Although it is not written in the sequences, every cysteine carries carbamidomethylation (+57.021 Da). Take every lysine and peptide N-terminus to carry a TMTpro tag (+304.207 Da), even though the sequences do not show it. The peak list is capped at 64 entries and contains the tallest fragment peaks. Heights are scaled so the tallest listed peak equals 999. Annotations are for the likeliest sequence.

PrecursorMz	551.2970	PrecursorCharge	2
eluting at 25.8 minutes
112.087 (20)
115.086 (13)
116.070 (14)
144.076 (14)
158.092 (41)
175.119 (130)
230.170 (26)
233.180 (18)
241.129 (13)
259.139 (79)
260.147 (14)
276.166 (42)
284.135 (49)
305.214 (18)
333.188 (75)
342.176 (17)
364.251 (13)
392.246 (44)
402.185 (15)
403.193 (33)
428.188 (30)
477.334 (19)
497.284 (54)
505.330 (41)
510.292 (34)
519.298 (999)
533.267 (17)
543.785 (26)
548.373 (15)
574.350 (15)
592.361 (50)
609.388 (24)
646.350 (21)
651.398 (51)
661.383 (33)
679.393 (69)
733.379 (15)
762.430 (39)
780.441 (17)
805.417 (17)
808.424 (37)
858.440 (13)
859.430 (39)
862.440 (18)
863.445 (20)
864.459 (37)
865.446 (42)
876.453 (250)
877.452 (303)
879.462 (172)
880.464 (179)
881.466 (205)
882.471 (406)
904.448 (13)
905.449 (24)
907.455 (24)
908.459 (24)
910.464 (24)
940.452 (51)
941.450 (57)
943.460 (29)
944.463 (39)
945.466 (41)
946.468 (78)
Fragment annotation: 112.087 is imm(R-NH3) | 158.092 is y1-NH3 | 175.119 is y1 | 259.139 is y2-NH3 | 276.166 is y2 | 305.214 is intact tag | 364.251 is a1 | 392.246 is b1 | 477.334 is a2 | 505.330 is b2 | 519.298 is prec-CH4SO²⁺ | 533.267 is y5-CH4SO | 574.350 is b3-H2O | 592.361 is b3 | 646.350 is y6-CH4SO | 651.398 is a4 | 661.383 is b4-H2O | 679.393 is b4 | 762.430 is b5-CH4SO | 808.424 is b5-H2O
Best hit: SLSSM(+15.99)TR
Chance of being right: 0.90
Molecular formula: C38[13C]7H81N11[15N]2O16S
Explained intensity: 40%
Backbone bonds with an ion: 6 of 6
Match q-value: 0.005
Source protein: Coagulation factor XII (F12, P00748)
Residues the ladder does not order: none

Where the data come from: The sample under study is from Homo sapiens. For digestion, trypsin was used. Instrument: Orbitrap Exploris 480 (fragmentation by HCD).